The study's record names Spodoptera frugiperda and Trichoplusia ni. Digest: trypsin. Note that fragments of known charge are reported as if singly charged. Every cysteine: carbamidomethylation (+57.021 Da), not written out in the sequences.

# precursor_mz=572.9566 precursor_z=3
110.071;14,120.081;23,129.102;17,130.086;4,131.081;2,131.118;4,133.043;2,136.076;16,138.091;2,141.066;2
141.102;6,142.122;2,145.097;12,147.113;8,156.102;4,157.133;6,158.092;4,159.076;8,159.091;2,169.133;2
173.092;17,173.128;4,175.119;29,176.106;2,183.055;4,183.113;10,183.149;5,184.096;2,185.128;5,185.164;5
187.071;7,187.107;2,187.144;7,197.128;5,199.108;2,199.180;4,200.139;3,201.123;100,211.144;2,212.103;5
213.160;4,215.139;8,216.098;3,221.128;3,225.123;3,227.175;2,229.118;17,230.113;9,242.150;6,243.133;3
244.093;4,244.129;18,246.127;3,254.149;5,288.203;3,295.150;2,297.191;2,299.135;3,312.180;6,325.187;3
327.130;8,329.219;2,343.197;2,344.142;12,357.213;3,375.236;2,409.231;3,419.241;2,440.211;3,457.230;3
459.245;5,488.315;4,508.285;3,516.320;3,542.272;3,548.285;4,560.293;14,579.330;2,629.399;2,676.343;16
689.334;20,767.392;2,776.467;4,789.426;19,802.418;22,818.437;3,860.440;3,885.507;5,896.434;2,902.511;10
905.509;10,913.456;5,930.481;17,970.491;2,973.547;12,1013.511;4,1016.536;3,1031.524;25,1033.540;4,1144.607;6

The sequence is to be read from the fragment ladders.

The precursor at m/z 572.9566, charge 3+, has a neutral mass of 1715.848 Da.

y series, read from the C-terminus, beginning at water plus a proton (19.018):
y1 175.119: +156.101 = R
y2 312.180: +137.061 = H
y3 459.245: +147.065 = F
y4 560.293: +101.048 = T
y5 689.334: +129.041 = E
y6 802.418: +113.084 = L/I
y7 930.481: +128.063 = Q
y8 1031.524: +101.043 = T
y9 1144.607: +113.083 = L/I
Mass difference, last y ion to MH+: 572.25 = a gap, not read here

Here is the b series, read from the N-terminus and starting from a proton (1.007):
b2 229.118: +228.111 = a gap, perhaps D + L/I, or E + V, or M + P
b3 344.142: +115.024 = D

Between the cleavages of b 344.142 and y 1144.607, by the precursor mass: 229.11 = a gap, perhaps Q + T

So far the sequence reads <228.111>D<229.11>LTQLETFHR, with masses in place of the unread parts. Mass does not tell L from I, so L stands for either.

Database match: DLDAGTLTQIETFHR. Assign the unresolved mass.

The gap of 228.111 is DL, calculated 228.111.
The gap of 229.11 is AGT, calculated 229.106.
The peptide's calculated mass is 1715.848 Da.

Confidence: 99%
Fragment assignments: H immonium at 110.071 | F immonium at 120.081 | int(GT-CO) at 131.081 | int(GT-H2O) at 141.066 | y1-NH3+ at 158.092 | int(GT) at 159.076 | y1+ at 175.119 | int(DA) at 187.071 | int(TL-CO) at 187.144 | int(TL-H2O) at 197.128 | a2+ at 201.123 | int(TQ-H2O) at 212.103 | int(TL) at 215.139 | int(IE-H2O) at 225.123 | b2+ at 229.118 | int(TQ) at 230.113 | int(QI) at 242.150 | int(IE) at 243.133 | int(DAG) at 244.093 | y2-NH3+ at 295.150 | y2+ at 312.180 | int(LTQ-H2O) at 325.187 | int(LTQ) at 343.197 | b3+ at 344.142 | y7-NH3++ at 457.230 | y3+ at 459.245 | y4+ at 560.293 | y5+ at 689.334 | y6+ at 802.418 | y7-NH3+ at 913.456 | y7+ at 930.481 | y8-H2O+ at 1013.511 | y8+ at 1031.524 | y9+ at 1144.607